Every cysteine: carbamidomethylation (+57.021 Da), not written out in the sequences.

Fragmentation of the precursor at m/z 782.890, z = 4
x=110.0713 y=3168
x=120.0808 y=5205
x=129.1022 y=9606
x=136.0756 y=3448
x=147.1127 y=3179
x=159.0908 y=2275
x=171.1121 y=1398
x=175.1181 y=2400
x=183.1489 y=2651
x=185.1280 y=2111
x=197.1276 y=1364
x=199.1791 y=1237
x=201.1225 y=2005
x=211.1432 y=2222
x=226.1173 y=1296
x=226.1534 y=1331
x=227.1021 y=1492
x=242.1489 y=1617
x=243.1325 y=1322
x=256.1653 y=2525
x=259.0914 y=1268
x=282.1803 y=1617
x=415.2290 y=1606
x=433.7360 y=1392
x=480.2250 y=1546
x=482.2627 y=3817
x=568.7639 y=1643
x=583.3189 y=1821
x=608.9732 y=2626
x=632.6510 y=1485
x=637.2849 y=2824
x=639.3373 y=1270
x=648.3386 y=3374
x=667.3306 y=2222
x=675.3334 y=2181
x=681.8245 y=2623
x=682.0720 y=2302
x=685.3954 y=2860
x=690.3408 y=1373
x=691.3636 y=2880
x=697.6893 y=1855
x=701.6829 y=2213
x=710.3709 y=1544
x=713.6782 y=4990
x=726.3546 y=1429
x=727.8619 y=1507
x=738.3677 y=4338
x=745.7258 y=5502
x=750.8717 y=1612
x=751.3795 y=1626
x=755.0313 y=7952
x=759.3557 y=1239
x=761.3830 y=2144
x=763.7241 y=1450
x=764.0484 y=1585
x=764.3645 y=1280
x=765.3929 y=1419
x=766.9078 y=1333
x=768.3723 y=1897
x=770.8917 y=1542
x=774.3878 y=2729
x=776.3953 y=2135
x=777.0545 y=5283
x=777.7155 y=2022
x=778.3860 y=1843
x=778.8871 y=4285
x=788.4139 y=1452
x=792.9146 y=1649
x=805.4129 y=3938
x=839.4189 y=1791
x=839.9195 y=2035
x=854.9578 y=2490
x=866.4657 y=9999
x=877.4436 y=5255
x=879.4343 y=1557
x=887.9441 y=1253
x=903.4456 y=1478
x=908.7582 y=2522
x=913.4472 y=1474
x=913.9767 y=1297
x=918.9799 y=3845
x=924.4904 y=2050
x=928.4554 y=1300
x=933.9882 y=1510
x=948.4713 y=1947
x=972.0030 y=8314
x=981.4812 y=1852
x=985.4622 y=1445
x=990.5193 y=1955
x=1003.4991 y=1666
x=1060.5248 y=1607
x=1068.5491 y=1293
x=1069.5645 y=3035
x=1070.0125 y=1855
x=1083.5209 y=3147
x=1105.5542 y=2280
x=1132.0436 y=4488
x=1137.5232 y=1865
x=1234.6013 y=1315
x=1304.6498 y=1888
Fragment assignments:
- y1, 147.1127
- y6, 691.3636
- y7, 877.4436
- y8, 990.5193
- y9, 1105.5542
- y11, 1304.6498
- y12^2, 726.3546
- y16^2, 985.4622
- y17^3, 690.3408
- y18^2, 1083.5209
- y19^2, 1132.0436
- y19^3, 755.0313
- b5, 667.3306
- b6, 738.3677
- b7, 866.4657
- b7^2, 433.7360
- b8^2, 482.2627
- b13^2, 770.8917
- b14^2, 839.4189
- b15^3, 608.9732
- b16^2, 948.4713
- b16^3, 632.6510
- b17^3, 675.3334
- b18^2, 1070.0125
- b18^3, 713.6782
- b19^3, 751.3795
- y1-18, 129.1022
- b17-18^2, 1003.4991
- a5, 639.3373
- a6, 710.3709
- precursor-18^4, 778.3860
- imm(H), 110.0713
- imm(F), 120.0808
- imm(Y), 136.0756
- imm(W), 159.0908
- b14^2 M+1, 839.9195
Interpretation: RHEMIAKPPVMYSHFAQDLWSEQSIK
Reliability: almost certain
Molecular formula: C141H214N38O39S2
Measured neutral mass: 3127.531 Da
Residues whose order the peaks leave open: R1-I5, M11-S13, S21-I25

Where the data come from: Which fragmentation method? HCD. These are synthetic peptides, not a digest.